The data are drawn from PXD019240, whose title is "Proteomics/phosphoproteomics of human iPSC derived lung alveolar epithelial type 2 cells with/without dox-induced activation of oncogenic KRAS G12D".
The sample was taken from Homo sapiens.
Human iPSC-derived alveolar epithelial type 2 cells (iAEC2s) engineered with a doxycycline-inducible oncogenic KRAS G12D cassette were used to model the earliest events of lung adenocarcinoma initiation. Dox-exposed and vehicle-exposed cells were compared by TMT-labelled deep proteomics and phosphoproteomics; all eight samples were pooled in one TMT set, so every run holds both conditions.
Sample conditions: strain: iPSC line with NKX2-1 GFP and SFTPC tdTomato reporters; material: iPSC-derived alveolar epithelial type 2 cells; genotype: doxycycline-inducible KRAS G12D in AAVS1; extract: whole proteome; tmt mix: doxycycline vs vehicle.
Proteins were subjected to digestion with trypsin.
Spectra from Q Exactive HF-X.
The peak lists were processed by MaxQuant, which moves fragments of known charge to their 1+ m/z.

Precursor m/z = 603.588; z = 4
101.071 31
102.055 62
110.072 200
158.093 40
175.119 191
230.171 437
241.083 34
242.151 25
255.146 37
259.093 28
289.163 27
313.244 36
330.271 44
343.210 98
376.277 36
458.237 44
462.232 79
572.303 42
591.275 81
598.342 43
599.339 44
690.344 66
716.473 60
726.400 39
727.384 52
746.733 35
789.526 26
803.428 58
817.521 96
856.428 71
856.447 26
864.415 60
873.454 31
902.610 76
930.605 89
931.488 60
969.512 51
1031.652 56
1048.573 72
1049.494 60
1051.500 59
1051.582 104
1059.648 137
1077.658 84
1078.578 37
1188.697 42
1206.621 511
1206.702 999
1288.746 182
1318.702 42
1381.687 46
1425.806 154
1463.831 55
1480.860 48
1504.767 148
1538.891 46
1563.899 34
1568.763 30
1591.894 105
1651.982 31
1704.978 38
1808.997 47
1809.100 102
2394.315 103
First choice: QEK[TMT6plex]EELHK[TMT6plex]QLVEASER
Assignment confidence: very strong, 99%
Other contenders: n/a
Chemical formula: C98[13C]8H177N27[15N]2O34
Theoretical neutral mass: 2410.3222 Da
Backbone bonds with an ion: 9 of 15
Taxon: Homo sapiens
Precursor neutral mass: 2410.323 Da
Order not shown by the fragments: Q1-E5, A13-E15
Fragment annotation: y1 (175.119), y4 (462.232), y5 (591.275), y6 (690.344), y7 (803.428), y8 (931.488), y9 (1288.746), y10 (1425.806), y11 (1538.891), b5 (873.454), b8 (1480.860), y1-NH3 (158.093), b2-NH3 (241.083), b3-NH3 (598.342), b4-H2O (726.400), b4-NH3 (727.384), b5-NH3 (856.428), b6-NH3 (969.512), b8-NH3 (1463.831), b9-NH3 (1591.894), b10-NH3 (1704.978), a1 (101.071), parent-NH3^4+ (599.339), E immonium (102.055), H immonium (110.072), whole tag (230.171)